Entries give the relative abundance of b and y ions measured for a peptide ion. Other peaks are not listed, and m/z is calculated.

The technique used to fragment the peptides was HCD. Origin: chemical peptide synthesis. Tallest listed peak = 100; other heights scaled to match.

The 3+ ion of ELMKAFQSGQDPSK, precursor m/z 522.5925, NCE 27
147.1128	4	y1
234.1448	4	y2
243.1339	4	b2
287.6452	1	y5²⁺
316.1559	2	y6²⁺
331.1976	53	y3
359.6719	6	y7²⁺
423.7012	3	y8²⁺
446.2245	14	y4
497.2354	1	y9²⁺
573.3065	1	b5
574.2831	11	y5
596.8015	18	y11²⁺
631.3046	43	y6
662.3217	37	y12²⁺
718.3366	100	y7
718.8638	4	y13²⁺
720.3749	10	b6
846.3952	5	y8
848.4335	1	b7
993.4636	5	y9
1064.5007	4	y10

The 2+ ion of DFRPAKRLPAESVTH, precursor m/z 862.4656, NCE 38
156.0768	90	y1
257.1244	45	y2
263.1026	6	b2
356.1928	4	y3
419.2037	32	b3
436.2485	5	b7²⁺
443.2249	8	y4
572.2675	2	y5
641.3568	12	b11²⁺
653.3673	4	y12²⁺
684.8727	5	b12²⁺
715.3886	3	b6
731.4178	4	y13²⁺
734.4070	4	b13²⁺
740.3574	9	y7
784.9308	7	b14²⁺
804.9521	100	y14²⁺
853.4414	11	y8
1009.5425	2	y9
1208.6746	2	y11
1305.7274	35	y12

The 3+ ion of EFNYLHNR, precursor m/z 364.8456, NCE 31
175.1190	19	y1
213.6140	41	y3²⁺
270.1561	16	y4²⁺
289.1619	30	y2
351.6877	11	y5²⁺
408.7092	6	y6²⁺
426.2208	100	y3
539.3049	42	y4
702.3682	9	y5
816.4111	2	y6

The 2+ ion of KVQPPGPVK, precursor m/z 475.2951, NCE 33
147.1128	24	y1
228.1707	5	b2
246.1812	2	y2
249.1577	1	y5²⁺
304.1818	1	b6²⁺
343.2340	5	y3
352.7081	7	b7²⁺
356.2292	12	b3
400.2554	10	y4
497.3082	25	y5
594.3610	100	y6
607.3562	28	b6
704.4090	13	b7
722.4196	11	y7
803.4774	5	b8
821.4880	16	y8

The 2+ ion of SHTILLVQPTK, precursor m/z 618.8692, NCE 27
147.1128	6	y1
225.0982	100	b2
248.1605	2	y2
326.1459	27	b3
333.2027	1	b6²⁺
345.2133	40	y3
382.7369	1	b7²⁺
439.2299	10	b4
446.7662	1	b8²⁺
473.2718	8	y4
495.2926	1	b9²⁺
545.8164	1	b10²⁺
552.3140	11	b5
572.3402	11	y5
575.3531	9	y10²⁺
665.3981	10	b6
685.4243	15	y6
764.4665	7	b7
798.5084	21	y7
892.5251	5	b8
911.5924	22	y8
989.5778	1	b9
1012.6401	41	y9
1090.6255	1	b10

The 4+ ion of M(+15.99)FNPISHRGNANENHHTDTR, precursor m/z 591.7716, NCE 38
175.1190	8	y1
276.1666	100	y2
295.1111	12	b2
315.1537	7	y5²⁺
383.6832	3	y6²⁺
391.1936	2	y3
409.1540	5	b3
440.7047	1	y7²⁺
492.2412	12	y4
505.2259	1	y8²⁺
562.2474	1	y9²⁺
582.5986	3	y15³⁺
620.2932	2	y16³⁺
621.2958	1	b11²⁺
629.3002	21	y5
652.6442	6	y17³⁺
678.3173	1	b12²⁺
683.2982	1	y12²⁺
690.6584	2	y18³⁺
766.3591	4	y6
829.8782	1	y14²⁺
873.3942	9	y15²⁺
880.4020	4	y7
929.9362	3	y16²⁺
978.4626	3	y17²⁺

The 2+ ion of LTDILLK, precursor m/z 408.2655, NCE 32
147.1128	22	y1
215.1390	19	b2
260.1969	38	y2
330.1660	33	b3
373.2809	26	y3
443.2500	28	b4
486.3650	23	y4
556.3341	8	b5
601.3920	61	y5
702.4396	100	y6

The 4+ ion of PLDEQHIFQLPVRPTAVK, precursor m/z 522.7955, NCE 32
147.1128	67	y1
211.1441	23	b2
246.1812	10	y2
317.2183	2	y3
326.1711	18	b3
360.6692	51	b6²⁺
417.2112	21	b7²⁺
434.2742	19	y8²⁺
455.2137	12	b4
490.7455	6	b8²⁺
490.8162	12	y9²⁺
502.6365	16	y13³⁺
515.3188	6	y5
545.3228	3	y14³⁺
554.7747	18	b9²⁺
554.8455	16	y10²⁺
583.2722	21	b5
588.3369	10	y15³⁺
591.3212	8	b15³⁺
615.0002	15	b16³⁺
626.6793	97	y16³⁺
628.3797	96	y11²⁺
648.0230	2	b17³⁺
664.3740	100	y17³⁺
671.4199	2	y6
684.9218	40	y12²⁺
720.3311	35	b6
753.4512	22	y13²⁺
833.4152	5	b7
867.5411	40	y8
886.4781	7	b15²⁺
921.9967	24	b16²⁺
939.5153	4	y16²⁺
980.6251	10	y9
1108.5422	1	b9
1108.6837	2	y10
1255.7521	4	y11